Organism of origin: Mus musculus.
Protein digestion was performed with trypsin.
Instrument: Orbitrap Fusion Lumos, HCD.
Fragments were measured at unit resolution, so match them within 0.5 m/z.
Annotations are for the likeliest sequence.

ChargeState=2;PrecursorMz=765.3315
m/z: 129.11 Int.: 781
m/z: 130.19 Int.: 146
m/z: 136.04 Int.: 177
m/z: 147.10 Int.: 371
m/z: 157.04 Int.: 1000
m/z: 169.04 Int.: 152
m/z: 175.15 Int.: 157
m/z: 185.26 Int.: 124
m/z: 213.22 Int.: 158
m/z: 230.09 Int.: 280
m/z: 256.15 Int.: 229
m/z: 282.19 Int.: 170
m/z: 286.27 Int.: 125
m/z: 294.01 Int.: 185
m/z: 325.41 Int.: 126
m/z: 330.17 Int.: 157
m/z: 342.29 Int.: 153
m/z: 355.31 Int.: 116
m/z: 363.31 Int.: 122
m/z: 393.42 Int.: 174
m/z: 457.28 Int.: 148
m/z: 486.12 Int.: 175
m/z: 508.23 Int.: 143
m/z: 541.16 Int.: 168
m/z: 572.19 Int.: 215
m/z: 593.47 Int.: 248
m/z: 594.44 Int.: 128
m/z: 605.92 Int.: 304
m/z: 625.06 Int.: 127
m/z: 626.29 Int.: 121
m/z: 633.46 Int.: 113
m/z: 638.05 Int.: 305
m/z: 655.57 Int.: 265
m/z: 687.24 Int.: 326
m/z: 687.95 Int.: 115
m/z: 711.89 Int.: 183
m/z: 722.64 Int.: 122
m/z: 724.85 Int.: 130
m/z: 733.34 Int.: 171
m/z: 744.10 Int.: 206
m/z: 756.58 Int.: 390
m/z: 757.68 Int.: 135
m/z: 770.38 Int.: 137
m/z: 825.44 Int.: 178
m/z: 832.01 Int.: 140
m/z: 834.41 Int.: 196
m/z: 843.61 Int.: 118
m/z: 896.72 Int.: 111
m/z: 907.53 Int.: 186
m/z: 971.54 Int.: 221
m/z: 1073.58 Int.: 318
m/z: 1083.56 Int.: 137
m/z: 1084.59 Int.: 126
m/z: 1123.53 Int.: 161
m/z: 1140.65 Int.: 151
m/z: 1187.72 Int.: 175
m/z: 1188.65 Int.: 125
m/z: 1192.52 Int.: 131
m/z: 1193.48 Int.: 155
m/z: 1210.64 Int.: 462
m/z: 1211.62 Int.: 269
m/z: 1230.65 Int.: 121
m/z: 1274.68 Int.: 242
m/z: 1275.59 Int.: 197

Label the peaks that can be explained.
129.11 a1
136.04 Imm-Y
147.10 y1
157.04 b1
256.15 b2
294.01 y2
457.28 y3
541.16 b5-H2O
572.19 y4
638.05 y10++
687.24 y5
756.58 parent-H2O++
825.44 b7-H2O
834.41 y6
971.54 y7
1073.58 b9
1274.68 y10
1275.59 y10 13C

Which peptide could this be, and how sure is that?
(+43.01)-LVSSEHFDDYM(+15.99)K
Estimated probability: 90%

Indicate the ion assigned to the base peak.
m/z 157.04 is assigned as b1, that is, the first residue (L), charge 1+.

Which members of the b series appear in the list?
b1, b2 and b9.

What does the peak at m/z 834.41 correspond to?
At m/z 834.41: y6, corresponding to the last 6 residues (FDDYMK), charge 1+.